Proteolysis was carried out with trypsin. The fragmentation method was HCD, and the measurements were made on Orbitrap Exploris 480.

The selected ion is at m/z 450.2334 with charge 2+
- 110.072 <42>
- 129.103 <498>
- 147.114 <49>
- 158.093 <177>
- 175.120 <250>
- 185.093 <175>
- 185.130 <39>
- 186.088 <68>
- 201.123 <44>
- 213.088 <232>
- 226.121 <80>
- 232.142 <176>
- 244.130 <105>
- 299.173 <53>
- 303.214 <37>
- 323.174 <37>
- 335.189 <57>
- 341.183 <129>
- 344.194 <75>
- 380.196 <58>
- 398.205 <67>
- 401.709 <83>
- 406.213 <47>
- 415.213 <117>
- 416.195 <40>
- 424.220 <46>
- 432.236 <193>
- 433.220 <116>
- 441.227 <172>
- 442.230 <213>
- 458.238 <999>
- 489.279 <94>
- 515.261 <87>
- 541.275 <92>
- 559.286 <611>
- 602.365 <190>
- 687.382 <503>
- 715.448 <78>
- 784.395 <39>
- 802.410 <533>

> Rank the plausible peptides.
1) PDKTPEGR (prob. 99%)

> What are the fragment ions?
y1+ at 175.120; y2+ at 232.142; y4+ at 458.238; y5+ at 559.286; y6+ at 687.382; y6++ at 344.194; y7+ at 802.410; y7++ at 401.709; b2+ at 213.088; b3+ at 341.183; b4+ at 442.230; y1-NH3+ at 158.093; y5-H2O+ at 541.275; y6-H2O++ at 335.189; y7-H2O+ at 784.395; b3-H2O+ at 323.174; b4-H2O+ at 424.220; a2+ at 185.093; precursor-H2O++ at 441.227; int. DK at 244.130

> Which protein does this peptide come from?
Dissimilatory-type sulfite reductase subunit beta (dsrB, A0A6N7IRC3, Desulfofundulus thermobenzoicus), residues 241 to 248; the same sequence is also encoded elsewhere (other genes: 1).

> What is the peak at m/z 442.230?
The ion b4+ accounts for m/z 442.230: the first 4 residues (PDKT), charge 1+.